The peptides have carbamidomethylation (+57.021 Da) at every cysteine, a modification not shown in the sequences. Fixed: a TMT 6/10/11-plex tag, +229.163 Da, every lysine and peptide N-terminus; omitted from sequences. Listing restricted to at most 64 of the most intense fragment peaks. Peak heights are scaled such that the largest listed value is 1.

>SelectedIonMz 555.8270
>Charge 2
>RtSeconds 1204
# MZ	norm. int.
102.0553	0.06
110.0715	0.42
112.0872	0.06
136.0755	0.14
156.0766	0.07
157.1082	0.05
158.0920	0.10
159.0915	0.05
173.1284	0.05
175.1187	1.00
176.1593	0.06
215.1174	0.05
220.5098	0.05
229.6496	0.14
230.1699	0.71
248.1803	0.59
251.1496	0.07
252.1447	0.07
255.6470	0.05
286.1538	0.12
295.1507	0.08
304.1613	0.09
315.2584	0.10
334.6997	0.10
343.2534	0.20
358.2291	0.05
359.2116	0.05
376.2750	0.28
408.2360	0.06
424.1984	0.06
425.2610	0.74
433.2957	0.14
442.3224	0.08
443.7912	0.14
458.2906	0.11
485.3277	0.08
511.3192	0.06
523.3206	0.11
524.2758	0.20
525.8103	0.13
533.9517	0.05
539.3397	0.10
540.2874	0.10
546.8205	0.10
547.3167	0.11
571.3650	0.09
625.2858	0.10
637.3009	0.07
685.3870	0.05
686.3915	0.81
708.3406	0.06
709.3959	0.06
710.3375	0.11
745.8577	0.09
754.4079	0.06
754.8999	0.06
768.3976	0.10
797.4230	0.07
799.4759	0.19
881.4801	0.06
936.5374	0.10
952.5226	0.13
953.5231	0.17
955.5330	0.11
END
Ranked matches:
* LVEDIHR 99%
Calculated mass: 1109.6396 Da; Precursor error: -0.1 ppm; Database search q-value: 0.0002; Observed mass: 1109.639 Da
Peak labels: 175.1187 is y(1) +R; 425.2610 is y(3) +IH; 540.2874 is y(4) +D; 768.3976 is y(6) +VE; 343.2534 is b(1) +L; 442.3224 is b(2) +V; 571.3650 is b(3) +E; 686.3915 is b(4) +D; 799.4759 is b(5) +I; 936.5374 is b(6) +H; 157.1082 is y(1)-H2O; 158.0920 is y(1)-NH3; 295.1507 is y(2)-NH3; 408.2360 is y(3)-NH3; 315.2584 is a(1); 546.8205 is precursor-H2O++; 547.3167 is precursor-NH3++; 251.1496 is int IH; 102.0553 is immonium E; 110.0715 is immonium H; 112.0872 is immonium R-NH3; 230.1699 is tag ion

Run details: Organism: Oceanidesulfovibrio marinus. The sample: run type: fraction series; strain: CS1; material: cells. The proteins underwent trypsin digestion. MS instrument: Q Exactive Plus | fragmentation: HCD.